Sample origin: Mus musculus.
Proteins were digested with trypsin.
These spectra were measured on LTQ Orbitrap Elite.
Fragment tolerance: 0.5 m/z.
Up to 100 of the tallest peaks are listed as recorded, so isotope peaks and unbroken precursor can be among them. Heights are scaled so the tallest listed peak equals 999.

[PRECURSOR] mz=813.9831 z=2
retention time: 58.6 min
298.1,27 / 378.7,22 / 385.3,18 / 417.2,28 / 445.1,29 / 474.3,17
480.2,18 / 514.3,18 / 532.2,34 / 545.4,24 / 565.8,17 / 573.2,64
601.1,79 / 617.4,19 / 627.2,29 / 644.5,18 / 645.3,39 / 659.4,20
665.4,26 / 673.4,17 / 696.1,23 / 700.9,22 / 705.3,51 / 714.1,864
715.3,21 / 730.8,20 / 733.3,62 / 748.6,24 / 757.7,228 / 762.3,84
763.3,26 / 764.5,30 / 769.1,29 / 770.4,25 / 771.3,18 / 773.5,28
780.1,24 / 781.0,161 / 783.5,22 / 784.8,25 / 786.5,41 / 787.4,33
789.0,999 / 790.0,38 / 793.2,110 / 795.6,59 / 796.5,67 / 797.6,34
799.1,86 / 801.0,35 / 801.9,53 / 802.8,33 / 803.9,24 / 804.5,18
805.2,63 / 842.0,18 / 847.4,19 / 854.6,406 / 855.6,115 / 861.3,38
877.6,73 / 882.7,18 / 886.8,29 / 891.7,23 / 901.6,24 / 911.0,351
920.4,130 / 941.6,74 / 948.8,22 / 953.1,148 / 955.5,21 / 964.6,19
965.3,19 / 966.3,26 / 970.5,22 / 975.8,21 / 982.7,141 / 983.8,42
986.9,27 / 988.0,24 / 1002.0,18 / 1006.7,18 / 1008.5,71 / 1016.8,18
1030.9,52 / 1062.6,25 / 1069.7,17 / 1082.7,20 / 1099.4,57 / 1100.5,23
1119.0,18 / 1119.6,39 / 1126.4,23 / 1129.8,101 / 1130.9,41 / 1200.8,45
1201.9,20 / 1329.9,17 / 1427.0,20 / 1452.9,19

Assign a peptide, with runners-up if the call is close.
ISPEAFKPLVKLER (99%)

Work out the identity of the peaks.
y12^2 = 714.1 | y7 = 854.6 | y6 = 757.7 | y8 = 982.7 | y7 iso1 = 855.6 | y9 = 1129.8 | y10 = 1200.8 | y9 iso1 = 1130.9 | b6 = 645.3 | y3 = 417.2 | b7 = 773.5 | y4 = 545.4 | y12 = 1427.0 | y10 iso1 = 1201.9 | b10 = 1082.7 | b13 = 1452.9

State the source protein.
Decorin (Dcn, P28654), residues 115 to 128.

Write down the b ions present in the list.
b6, b7, b10 and b13.

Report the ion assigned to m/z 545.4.
m/z 545.4: y4, the last 4 residues (KLER), charge 1+.